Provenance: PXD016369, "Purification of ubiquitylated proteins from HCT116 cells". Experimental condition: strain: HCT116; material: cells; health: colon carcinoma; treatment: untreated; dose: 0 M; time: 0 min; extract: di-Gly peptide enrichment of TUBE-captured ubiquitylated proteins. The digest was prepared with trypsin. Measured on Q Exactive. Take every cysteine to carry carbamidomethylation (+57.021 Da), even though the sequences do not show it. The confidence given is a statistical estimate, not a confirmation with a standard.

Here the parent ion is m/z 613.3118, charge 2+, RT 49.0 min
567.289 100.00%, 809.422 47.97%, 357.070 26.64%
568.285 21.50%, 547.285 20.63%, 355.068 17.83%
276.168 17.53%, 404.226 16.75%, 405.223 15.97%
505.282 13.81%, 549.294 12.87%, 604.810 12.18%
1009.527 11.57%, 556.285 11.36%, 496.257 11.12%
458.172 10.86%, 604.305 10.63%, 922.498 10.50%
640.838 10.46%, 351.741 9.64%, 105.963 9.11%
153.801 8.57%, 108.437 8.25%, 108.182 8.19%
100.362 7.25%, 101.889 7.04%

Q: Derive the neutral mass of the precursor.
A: By the relation M = (m/z − 1.00728) × 2, M is 1224.609 Da.

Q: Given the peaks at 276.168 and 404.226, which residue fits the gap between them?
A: Gap 128.058: glutamine (Q), residue mass 128.059.

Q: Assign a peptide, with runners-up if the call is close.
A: ESSLK[+114.0429]YQTR
Assignment confidence: firm, 99%
Lower-ranked matches: nothing close

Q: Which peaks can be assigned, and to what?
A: 276.168 = y2, 404.226 = y3, 567.289 = y4, 809.422 = y5, 405.223 = y5++, 922.498 = y6, 1009.527 = y7, 505.282 = y7++, 604.305 = precursor-H2O++, 604.810 = precursor-NH3++

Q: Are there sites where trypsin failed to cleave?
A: No missed sites.

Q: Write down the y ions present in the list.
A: y2, y3, y4, y5, y6 and y7.